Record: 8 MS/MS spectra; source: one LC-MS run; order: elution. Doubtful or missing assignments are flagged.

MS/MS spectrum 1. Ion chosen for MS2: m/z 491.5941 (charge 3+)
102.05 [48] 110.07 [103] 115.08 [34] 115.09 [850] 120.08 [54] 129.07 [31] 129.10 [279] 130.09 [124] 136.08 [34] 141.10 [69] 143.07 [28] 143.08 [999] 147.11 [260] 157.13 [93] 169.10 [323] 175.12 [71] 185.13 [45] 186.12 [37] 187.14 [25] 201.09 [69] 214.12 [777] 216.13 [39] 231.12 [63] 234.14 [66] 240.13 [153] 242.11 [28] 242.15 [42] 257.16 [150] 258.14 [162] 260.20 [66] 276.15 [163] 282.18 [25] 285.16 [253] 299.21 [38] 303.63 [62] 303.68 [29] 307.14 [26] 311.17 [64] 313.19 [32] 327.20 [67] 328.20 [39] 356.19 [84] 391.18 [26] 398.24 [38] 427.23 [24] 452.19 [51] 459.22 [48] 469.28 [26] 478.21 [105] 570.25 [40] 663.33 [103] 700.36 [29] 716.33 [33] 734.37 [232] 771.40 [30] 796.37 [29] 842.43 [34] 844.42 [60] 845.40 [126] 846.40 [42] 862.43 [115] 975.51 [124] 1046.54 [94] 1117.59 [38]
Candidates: {"AAAAAAALQAK[Carbamidomethyl]SDEK": "75%"}
Fragment ions: {"102.05": "imm(E)", "115.09": "a_2", "129.10": "y_1-H2O", "130.09": "y_1-NH3", "143.08": "b_2", "147.11": "y_1", "157.13": "AL-CO internal", "185.13": "AL internal", "186.12": "a_3", "214.12": "b_3", "242.15": "LQ internal", "257.16": "a_4", "258.14": "y_2-H2O", "276.15": "y_2", "285.16": "b_4", "313.19": "ALQ internal", "327.20": "AAAL internal", "328.20": "a_5", "356.19": "b_5", "391.18": "y_3", "427.23": "b_6", "459.22": "AK[Carbamidomethyl]SD internal", "478.21": "y_4", "663.33": "y_5", "734.37": "y_6", "844.42": "y_7-H2O", "845.40": "y_7-NH3", "862.43": "y_7", "975.51": "y_8", "1046.54": "y_9", "1117.59": "y_10"}

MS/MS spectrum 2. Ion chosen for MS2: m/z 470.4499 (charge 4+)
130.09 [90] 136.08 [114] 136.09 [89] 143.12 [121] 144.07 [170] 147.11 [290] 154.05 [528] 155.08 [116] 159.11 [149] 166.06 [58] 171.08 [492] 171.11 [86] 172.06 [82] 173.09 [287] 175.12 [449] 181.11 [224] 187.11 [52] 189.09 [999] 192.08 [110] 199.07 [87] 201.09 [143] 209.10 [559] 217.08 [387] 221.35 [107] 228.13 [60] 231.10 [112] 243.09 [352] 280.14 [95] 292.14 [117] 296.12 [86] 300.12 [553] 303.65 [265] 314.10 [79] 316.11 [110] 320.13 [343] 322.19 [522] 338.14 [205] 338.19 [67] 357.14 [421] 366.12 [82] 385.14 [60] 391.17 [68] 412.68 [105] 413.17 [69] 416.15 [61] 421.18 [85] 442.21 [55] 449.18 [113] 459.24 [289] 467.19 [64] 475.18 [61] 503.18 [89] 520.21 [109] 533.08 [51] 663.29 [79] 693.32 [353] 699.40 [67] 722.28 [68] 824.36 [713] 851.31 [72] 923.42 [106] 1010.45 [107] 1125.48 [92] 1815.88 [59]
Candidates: {"SEEAHAEDSVMD[Dehydrated]HHFR": "90%"}
PTMs: dehydration on D12
Elemental formula: C78H111N25O28S
Monoisotopic mass: 1877.7751 Da
Mass error: -2.5 ppm
Backbone bonds with an ion: 10 of 15
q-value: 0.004
From protein: SERPINE1 mRNA-binding protein 1 (SERBP1, Q8NC51)
Protein's organism: Homo sapiens
Residues the ladder does not order: S1-E2, E3-H5, A6-E7, D12-H13
Fragment ions: {"175.12": "y_1", "189.09": "a_2", "199.07": "b_2-H2O", "217.08": "b_2", "280.14": "AHA internal", "316.11": "AED internal", "320.13": "EAH-H2O internal", "322.19": "y_2", "338.14": "EAH internal", "366.12": "MD[Dehydrated]H internal", "412.68": "y_6^2", "442.21": "y_3-NH3", "459.24": "y_3", "503.18": "MD[Dehydrated]HH internal", "663.29": "y_11^2", "693.32": "y_5", "824.36": "y_6", "851.31": "b_8-H2O", "923.42": "y_7", "1010.45": "y_8", "1125.48": "y_9"}

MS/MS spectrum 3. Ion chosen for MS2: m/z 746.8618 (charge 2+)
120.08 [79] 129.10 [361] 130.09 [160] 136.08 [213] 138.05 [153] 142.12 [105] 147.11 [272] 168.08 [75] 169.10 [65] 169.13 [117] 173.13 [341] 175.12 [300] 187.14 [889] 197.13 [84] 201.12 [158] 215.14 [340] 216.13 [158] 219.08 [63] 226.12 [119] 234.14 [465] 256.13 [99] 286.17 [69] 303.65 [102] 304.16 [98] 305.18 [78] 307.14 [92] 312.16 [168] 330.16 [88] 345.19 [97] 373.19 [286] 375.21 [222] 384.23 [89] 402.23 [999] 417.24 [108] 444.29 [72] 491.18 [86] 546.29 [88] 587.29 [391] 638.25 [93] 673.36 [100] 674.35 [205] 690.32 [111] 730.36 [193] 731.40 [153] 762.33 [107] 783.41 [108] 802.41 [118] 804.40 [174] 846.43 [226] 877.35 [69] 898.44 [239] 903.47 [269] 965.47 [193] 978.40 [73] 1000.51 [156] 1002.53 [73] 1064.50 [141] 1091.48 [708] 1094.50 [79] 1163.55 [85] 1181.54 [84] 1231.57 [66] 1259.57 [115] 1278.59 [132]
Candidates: unidentified

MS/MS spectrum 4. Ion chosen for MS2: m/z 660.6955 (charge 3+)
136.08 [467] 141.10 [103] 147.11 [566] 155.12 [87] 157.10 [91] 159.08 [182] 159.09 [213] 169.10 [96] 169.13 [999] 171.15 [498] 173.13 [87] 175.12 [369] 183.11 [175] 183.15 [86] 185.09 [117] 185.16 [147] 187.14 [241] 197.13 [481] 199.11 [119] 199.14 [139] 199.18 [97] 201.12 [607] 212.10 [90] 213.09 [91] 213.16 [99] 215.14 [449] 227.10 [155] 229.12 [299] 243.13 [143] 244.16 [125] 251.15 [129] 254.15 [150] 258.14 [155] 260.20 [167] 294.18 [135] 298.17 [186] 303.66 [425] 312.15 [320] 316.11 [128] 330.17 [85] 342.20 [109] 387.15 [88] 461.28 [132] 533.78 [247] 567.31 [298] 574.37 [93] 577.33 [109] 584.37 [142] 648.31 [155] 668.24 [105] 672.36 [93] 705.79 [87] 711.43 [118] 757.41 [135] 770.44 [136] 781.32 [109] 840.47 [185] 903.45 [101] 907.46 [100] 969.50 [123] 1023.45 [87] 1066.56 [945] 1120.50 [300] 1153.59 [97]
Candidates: {"LDITTLTGVPEEHIK[Carbamidomethyl]TR": "75%"}
Fragment ions: {"175.12": "y_1", "201.12": "a_2", "229.12": "b_2", "254.15": "GVP internal", "258.14": "TGV internal", "312.15": "DIT-H2O internal", "330.17": "DIT internal", "342.20": "b_3", "461.28": "y_3", "533.78": "y_8^2", "574.37": "y_4", "711.43": "y_5", "840.47": "y_6", "969.50": "y_7", "1066.56": "y_8"}

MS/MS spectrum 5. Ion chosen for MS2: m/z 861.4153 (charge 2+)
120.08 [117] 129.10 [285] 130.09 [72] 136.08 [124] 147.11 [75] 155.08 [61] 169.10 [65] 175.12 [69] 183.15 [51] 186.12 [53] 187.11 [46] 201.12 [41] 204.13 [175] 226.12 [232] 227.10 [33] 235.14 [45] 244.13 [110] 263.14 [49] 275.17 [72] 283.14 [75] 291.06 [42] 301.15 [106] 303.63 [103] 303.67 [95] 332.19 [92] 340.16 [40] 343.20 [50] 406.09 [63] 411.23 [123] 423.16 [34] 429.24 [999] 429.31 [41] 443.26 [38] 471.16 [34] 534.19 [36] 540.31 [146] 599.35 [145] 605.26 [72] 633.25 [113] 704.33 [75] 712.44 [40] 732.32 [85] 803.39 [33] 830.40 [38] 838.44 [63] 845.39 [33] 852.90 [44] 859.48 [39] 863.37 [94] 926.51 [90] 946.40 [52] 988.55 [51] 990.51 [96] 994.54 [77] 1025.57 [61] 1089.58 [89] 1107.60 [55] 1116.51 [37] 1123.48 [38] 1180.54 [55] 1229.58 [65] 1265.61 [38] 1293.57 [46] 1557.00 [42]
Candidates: {"KDC[Carbamidomethyl]EVVMM[Oxidation]IGLPGAGK picked at isotope +1": "75%", "KDC[Carbamidomethyl]EVVM[Oxidation]MIGLPGAGK picked at isotope +1": "15%"}
Too few site-determining ions to place the modification firmly.
From protein: Heterogeneous nuclear ribonucleoprotein U (HNRNPU, Q00839)
Protein's organism: Homo sapiens
Fragment ions (first sequence): {"129.10": "y_1-H2O", "130.09": "y_1-NH3", "147.11": "y_1", "155.08": "PG internal", "186.12": "y_2-H2O", "187.11": "y_2-NH3", "204.13": "y_2", "226.12": "b_2-H2O", "227.10": "b_2-NH3", "244.13": "b_2", "275.17": "y_3", "283.14": "PGAG internal", "332.19": "y_4", "429.24": "y_5", "599.35": "y_7", "712.44": "y_8", "859.48": "y_9", "926.51": "y_10-CH4SO", "990.51": "y_10", "1089.58": "y_11"}

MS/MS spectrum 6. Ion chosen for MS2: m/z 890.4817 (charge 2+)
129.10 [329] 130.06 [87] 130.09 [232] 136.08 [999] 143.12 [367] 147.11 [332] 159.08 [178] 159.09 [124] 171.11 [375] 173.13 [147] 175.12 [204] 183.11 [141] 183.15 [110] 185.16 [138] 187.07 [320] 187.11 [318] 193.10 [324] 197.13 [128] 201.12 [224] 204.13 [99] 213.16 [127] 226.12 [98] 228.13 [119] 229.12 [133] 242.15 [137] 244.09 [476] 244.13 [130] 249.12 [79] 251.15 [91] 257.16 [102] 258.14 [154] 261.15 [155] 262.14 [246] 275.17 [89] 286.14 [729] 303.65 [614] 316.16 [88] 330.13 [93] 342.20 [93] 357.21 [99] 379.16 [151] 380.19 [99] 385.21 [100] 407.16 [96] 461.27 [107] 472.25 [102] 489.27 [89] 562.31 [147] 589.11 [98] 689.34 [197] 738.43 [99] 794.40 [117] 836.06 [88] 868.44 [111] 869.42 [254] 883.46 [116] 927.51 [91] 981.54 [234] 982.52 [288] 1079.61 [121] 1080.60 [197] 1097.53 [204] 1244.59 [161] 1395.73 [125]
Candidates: {"GLDVDSLVIEHIQVN[Deamidated]K": "75%", "GLDVDSLVIEHIQ[Deamidated]VNK": "15%"}
Too few site-determining ions to place the modification firmly.
From protein: Large ribosomal subunit protein uL22 (RPL17, P18621)
Protein's organism: Homo sapiens
Fragment ions (first sequence): {"129.10": "y_1-H2O", "130.09": "y_1-NH3", "143.12": "a_2", "147.11": "y_1", "171.11": "b_2", "244.13": "y_2-H2O", "258.14": "a_3", "262.14": "y_2", "286.14": "b_3", "330.13": "DVD internal", "357.21": "a_4", "380.19": "IEH internal", "385.21": "b_4", "472.25": "y_4-NH3", "489.27": "y_4", "868.44": "y_7", "981.54": "y_8", "1080.60": "y_9", "1395.73": "y_12"}

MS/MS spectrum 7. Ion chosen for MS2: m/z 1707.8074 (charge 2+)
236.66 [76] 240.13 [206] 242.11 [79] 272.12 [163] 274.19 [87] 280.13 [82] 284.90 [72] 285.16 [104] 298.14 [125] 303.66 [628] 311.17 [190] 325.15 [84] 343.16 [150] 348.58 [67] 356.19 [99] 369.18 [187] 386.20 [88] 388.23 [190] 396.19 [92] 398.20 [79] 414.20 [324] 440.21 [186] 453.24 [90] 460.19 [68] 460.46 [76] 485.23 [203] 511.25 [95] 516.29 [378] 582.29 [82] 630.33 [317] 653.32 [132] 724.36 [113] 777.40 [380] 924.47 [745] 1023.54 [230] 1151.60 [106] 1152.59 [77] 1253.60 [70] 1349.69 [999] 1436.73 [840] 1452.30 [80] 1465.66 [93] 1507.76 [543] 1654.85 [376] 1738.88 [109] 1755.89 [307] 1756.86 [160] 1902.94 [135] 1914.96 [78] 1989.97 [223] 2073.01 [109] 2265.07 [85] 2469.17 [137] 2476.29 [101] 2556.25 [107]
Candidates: {"AEAAAAPAAASGPNQM[Oxidation]SFTFASPTQVFFNGANVR": "99%"}
PTMs: oxidation on M16
Elemental formula: C150H224N42O48S
Monoisotopic mass: 3413.6099 Da
Mass error: -2.8 ppm
Backbone bonds with an ion: 22 of 33
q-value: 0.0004
From protein: ATP synthase F(1) complex subunit delta, mitochondrial (ATP5F1D, P30049)
Protein's organism: Homo sapiens
Cleavage: one end was not made by the enzyme
Residues the ladder does not order: A1-A3, A10-N14, Q15-M16, T19-F20, P23-T24, G30-A31, V33-R34
Fragment ions: {"240.13": "AAP internal", "242.11": "SGP internal", "272.12": "b_3", "274.19": "y_2", "285.16": "ANV internal", "311.17": "AAAP internal", "325.15": "b_4-H2O", "343.16": "b_4", "386.20": "a_5", "388.23": "y_3", "396.19": "b_5-H2O", "398.20": "PAAAS internal", "414.20": "b_5", "485.23": "b_6", "516.29": "y_5", "582.29": "b_7", "630.33": "y_6", "653.32": "b_8", "724.36": "b_9", "777.40": "y_7", "924.47": "y_8", "1023.54": "y_9", "1151.60": "y_10", "1349.69": "y_12", "1436.73": "y_13", "1507.76": "y_14", "1755.89": "y_16", "1902.94": "y_17", "1989.97": "y_18", "2073.01": "y_19-CH4SO", "2265.07": "y_20"}

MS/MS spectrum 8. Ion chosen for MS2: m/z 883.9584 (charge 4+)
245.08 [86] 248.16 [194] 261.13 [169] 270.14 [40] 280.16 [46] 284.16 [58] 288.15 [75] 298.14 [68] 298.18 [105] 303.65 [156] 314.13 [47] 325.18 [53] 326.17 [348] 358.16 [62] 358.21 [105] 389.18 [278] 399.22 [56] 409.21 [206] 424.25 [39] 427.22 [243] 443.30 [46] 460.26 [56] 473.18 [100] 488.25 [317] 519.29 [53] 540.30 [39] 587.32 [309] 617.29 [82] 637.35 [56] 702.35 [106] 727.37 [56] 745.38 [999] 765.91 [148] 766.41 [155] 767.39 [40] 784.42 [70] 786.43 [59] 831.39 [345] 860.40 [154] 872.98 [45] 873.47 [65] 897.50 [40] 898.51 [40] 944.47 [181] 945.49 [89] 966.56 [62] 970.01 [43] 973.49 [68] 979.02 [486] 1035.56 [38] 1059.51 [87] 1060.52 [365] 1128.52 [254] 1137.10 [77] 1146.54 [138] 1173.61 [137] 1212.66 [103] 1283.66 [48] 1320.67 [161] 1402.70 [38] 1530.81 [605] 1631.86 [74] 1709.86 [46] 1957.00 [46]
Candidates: {"M[Oxidation]IQVVDEIDSITTLPDLTPLFISIDPERDTK picked at isotope +2": "99%"}
PTMs: oxidation on M1
Elemental formula: C156H256N36O54S
Monoisotopic mass: 3529.8113 Da
Backbone bonds with an ion: 22 of 30
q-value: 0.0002
From protein: Protein SCO1 homolog, mitochondrial (SCO1, O75880)
Protein's organism: Homo sapiens
Residues the ladder does not order: M1-I2, I11-T13, P15-D16, P19-L20, P26-E27, R28-D29, T30-K31
Fragment ions: {"245.08": "DE internal", "248.16": "y_2", "261.13": "b_2", "325.18": "b_3-CH4SO", "326.17": "LPD internal", "358.16": "DEI internal", "358.21": "PLF internal", "389.18": "b_3", "424.25": "b_4-CH4SO", "427.22": "TLPD internal", "460.26": "a_4", "473.18": "DEID internal", "488.25": "b_4", "519.29": "y_4", "587.32": "b_5", "637.35": "PDLTPL internal", "702.35": "b_6", "727.37": "y_6-H2O", "745.38": "y_6", "765.91": "y_13^2", "766.41": "y_13^2 M+1", "767.39": "b_7-CH4SO", "831.39": "b_7", "860.40": "y_7", "872.98": "y_15^2", "873.47": "y_15^2 M+1", "944.47": "b_8", "970.01": "y_17-H2O^2", "973.49": "y_8", "979.02": "y_17^2", "1035.56": "y_18^2", "1059.51": "b_9", "1060.52": "y_9", "1128.52": "b_10-H2O", "1146.54": "b_10", "1173.61": "y_10", "1320.67": "y_11", "1530.81": "y_13", "1631.86": "y_14", "1957.00": "y_17"}

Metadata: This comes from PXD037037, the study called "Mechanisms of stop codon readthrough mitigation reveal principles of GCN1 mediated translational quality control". The study covers Caenorhabditis elegans and Homo sapiens. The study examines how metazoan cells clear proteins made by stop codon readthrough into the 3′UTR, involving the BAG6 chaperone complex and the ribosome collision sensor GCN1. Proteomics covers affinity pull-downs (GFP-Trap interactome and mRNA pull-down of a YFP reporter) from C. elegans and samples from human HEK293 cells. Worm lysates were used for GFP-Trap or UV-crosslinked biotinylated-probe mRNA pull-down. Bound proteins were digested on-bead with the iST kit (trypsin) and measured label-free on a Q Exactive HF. Digestion protease: trypsin. Fragmentation was carried out by HCD, with Q Exactive HF as the instrument.